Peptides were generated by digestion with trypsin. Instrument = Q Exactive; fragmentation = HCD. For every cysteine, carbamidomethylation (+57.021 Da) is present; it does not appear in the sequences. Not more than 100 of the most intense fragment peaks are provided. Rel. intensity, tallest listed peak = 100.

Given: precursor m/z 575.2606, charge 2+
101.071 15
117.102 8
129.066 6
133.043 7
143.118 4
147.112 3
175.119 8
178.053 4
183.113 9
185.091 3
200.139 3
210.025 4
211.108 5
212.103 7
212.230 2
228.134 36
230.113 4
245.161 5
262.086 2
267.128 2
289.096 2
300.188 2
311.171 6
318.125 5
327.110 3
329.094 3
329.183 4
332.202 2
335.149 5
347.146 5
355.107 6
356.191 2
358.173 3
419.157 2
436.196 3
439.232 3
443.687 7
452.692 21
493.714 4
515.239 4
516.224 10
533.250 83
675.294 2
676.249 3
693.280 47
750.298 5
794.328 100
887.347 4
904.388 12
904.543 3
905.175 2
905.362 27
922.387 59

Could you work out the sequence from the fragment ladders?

Precursor: m/z 575.2606; charge: 2+; neutral mass: 1148.507 Da.

From a start of water plus a proton (19.018), the y ions read from the C-terminal end:
y1 175.119: +156.101 = R
y2 335.149: +160.030 = C(+57.02)
y3 436.196: +101.047 = T
y4 533.250: +97.054 = P
y5 693.280: +160.030 = C(+57.02)
y6 794.328: +101.048 = T
y7 922.387: +128.059 = Q
From the last y ion to the intact peptide (MH+): 227.13 = a mass that would fit A + R, or L/I + N, or Q + V

b series, N-terminal residue first, counted from a proton (1.007):
b? 129.066: +128.059 = a mass that would fit Q, or A + G
b? 228.134: +99.068 = V
b? 356.191: +128.057 = Q

Sequence with mass gaps: <gap 128.059>VQTCPTCR.

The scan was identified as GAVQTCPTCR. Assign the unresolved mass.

128.059: GA, 128.059 by calculation
Total: 1148.507 Da calculated, 1148.507 Da from the precursor.

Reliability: near certain
Peaks accounted for:
a2: 101.071
b2: 129.066
immonium C(cam): 133.043
y1: 175.119
a3: 200.139
internal-QT-H2O: 212.103
b3: 228.134
internal-QT: 230.113
internal-TC: 262.086
internal-VQT-H2O: 311.171
y2-NH3: 318.125
internal-VQT: 329.183
y2: 335.149
y5^2+: 347.146
b4: 356.191
y3: 436.196
b5-H2O: 439.232
y7-H2O^2+: 452.692
y4-H2O: 515.239
y4-NH3: 516.224
y4: 533.250
y5-NH3: 676.249
y5: 693.280
y6: 794.328
y7-NH3: 905.362
y7: 922.387